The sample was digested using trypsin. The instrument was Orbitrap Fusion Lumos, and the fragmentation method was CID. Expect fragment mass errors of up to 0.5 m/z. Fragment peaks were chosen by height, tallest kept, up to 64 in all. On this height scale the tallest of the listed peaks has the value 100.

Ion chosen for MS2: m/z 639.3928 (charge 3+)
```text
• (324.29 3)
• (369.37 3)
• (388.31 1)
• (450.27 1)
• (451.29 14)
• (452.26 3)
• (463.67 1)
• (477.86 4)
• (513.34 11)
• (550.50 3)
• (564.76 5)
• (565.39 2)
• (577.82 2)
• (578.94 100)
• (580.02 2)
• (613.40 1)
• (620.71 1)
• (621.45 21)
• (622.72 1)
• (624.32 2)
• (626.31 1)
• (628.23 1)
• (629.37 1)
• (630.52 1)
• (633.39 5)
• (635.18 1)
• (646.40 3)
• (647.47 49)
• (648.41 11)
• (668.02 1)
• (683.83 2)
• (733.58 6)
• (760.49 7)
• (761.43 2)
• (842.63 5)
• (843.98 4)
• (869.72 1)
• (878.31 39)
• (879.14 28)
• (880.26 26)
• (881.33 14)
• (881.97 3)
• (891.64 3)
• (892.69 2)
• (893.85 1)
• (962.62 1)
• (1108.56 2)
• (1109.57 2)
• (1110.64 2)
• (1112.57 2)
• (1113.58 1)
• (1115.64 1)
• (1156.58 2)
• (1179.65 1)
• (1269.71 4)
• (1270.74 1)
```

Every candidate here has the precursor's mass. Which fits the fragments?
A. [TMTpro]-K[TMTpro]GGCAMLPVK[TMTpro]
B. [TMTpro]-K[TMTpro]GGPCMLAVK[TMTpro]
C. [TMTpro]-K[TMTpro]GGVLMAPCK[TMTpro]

A
Count the b and y ions that match: 17 for A, 8 for B and 5 for C.

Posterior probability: 99%
Ions assigned: 324.29 -> y3++, 369.37 -> b1++, 451.29 -> y1, 452.26 -> y1 isotope, 477.86 -> b4++, 513.34 -> b5++, 550.50 -> y2, 578.94 -> b6++, 633.39 -> precursor-H2O+++, 647.47 -> y3, 648.41 -> y3 isotope, 683.83 -> b8++, 733.58 -> b9++, 760.49 -> y4, 761.43 -> y4 isotope, 891.64 -> y5, 892.69 -> y5 isotope, 962.62 -> y6, 1179.65 -> y9, 1269.71 -> b7, 1270.74 -> b7 isotope